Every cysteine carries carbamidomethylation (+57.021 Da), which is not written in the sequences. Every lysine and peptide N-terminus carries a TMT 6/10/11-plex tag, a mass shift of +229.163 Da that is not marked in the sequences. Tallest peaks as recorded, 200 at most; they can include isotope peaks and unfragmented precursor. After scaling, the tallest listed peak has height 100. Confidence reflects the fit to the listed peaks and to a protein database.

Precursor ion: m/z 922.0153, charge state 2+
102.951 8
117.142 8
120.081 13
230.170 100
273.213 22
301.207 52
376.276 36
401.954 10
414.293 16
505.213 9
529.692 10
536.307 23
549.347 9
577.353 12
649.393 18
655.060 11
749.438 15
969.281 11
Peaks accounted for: 230.170: intact tag; 273.213: a1; 301.207: b1; 376.276: y1; 414.293: b2; 536.307: y2; 577.353: b3; 649.393: y3; 749.438: b5
Best hit: AIYTAMNTVLCK
Conf.: 0.99
Chemical formula: C76[13C]8H141N17[15N]2O22S2
Calculated mass: 1842.0149 Da
Error: +0.6 ppm
Intensity explained: 76%
Bond coverage: 7 of 11
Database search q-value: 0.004
Protein match: Acyl-CoA dehydrogenase family member 10 (ACAD10, Q6JQN1)
Observed mass: 1842.016 Da
Stretches of unproven order: T4-A5, M6-V9

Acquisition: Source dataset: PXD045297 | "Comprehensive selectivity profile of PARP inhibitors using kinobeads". Organism(s): Homo sapiens. Sample details: material: lysate mix of HEK293, K-562, HepG2 cells and placenta; method: kinobeads pull-down, TMT labelled. The protease used was trypsin.